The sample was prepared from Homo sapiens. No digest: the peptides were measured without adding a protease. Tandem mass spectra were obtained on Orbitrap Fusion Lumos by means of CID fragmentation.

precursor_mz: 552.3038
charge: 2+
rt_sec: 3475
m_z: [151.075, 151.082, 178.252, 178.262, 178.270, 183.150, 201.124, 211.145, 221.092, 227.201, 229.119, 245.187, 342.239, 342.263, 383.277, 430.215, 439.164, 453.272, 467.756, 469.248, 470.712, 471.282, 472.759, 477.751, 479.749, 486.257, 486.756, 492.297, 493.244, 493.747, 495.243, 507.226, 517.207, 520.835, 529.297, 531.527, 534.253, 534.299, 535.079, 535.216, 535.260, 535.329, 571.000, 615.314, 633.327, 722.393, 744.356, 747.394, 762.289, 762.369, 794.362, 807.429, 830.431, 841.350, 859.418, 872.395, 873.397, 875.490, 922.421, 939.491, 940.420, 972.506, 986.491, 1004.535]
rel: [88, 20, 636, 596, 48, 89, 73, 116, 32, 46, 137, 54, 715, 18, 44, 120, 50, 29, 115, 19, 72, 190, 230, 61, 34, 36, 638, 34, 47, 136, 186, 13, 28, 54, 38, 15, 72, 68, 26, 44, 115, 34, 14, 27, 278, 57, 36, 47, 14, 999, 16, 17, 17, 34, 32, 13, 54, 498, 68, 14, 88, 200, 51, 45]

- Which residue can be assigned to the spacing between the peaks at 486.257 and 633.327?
  A residue mass of 147.068, that of phenylalanine (F), matches the observed gap of 147.070.

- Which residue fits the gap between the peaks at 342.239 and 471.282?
  The interval measures 129.043 and matches glutamate (E), residue mass 129.043.

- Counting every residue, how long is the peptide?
  Residues: 9.

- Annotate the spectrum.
  183.150 -> int. PL-CO, 201.124 -> a2, 211.145 -> int. PL, 229.119 -> b2, 245.187 -> y2, 342.239 -> y3, 430.215 -> b7++, 453.272 -> y4-H2O, 471.282 -> y4, 477.751 -> b8-H2O++, 486.257 -> b4, 486.756 -> b8++, 534.253 -> int. EKEF, 615.314 -> b5-H2O, 633.327 -> b5, 744.356 -> b6-H2O, 747.394 -> y6, 762.369 -> b6, 859.418 -> b7, 875.490 -> y7, 972.506 -> b8, 1004.535 -> y8

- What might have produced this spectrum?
  1) VEKEFEPLL - 0.99

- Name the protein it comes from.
  Endoplasmin (HSP90B1, P14625), residues 611 to 619.